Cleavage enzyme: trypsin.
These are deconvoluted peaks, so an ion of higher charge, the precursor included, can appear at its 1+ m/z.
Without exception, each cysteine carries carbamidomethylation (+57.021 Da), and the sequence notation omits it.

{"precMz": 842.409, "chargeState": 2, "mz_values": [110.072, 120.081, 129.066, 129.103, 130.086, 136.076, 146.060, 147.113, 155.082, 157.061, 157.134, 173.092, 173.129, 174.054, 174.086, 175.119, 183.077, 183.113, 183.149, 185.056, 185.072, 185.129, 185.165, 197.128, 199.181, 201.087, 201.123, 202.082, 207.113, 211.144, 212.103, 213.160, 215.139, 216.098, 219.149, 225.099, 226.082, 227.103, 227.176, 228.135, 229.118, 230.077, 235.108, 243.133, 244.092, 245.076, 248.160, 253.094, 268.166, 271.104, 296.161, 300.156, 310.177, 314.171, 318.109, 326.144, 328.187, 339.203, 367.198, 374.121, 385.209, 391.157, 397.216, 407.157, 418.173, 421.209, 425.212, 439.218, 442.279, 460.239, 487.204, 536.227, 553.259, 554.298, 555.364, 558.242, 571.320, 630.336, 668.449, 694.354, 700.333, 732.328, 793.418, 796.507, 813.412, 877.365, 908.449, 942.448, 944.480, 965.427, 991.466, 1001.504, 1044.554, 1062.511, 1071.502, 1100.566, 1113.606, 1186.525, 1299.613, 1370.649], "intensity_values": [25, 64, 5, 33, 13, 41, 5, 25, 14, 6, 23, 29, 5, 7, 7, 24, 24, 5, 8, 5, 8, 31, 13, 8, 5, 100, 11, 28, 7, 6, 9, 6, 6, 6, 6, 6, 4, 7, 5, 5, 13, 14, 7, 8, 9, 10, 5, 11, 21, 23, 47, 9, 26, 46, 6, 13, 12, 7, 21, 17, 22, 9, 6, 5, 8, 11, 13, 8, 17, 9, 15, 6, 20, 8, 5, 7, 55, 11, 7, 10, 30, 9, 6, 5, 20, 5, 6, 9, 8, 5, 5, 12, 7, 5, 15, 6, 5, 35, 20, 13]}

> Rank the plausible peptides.
EAIALDEELFNEYK
Confidence in the match: confident, 99%

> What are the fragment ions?
m/z 147.11: y1
m/z 310.18: y2
m/z 439.22: y3
m/z 553.26: y4
m/z 700.33: y5
m/z 813.41: y6
m/z 942.45: y7
m/z 1071.50: y8
m/z 1186.53: y9
m/z 1299.61: y10
m/z 1370.65: y11
m/z 201.09: b2
m/z 314.17: b3
m/z 385.21: b4
m/z 129.10: y1-H2O
m/z 130.09: y1-NH3
m/z 421.21: y3-H2O
m/z 183.08: b2-H2O
m/z 296.16: b3-H2O
m/z 367.20: b4-H2O
m/z 173.09: a2
m/z 157.13: internal-AI-CO
m/z 185.13: internal-AI
m/z 201.12: internal-LD-CO
m/z 215.14: internal-EL-CO
m/z 216.10: internal-NE-CO
m/z 226.08: internal-NE-H2O
m/z 229.12: internal-LD
m/z 243.13: internal-EL
m/z 244.09: internal-NE
m/z 245.08: internal-DE
m/z 300.16: internal-ALD
m/z 374.12: internal-DEE
m/z 407.16: internal-NEY
m/z 487.20: internal-LDEE
m/z 120.08: immonium F
m/z 136.08: immonium Y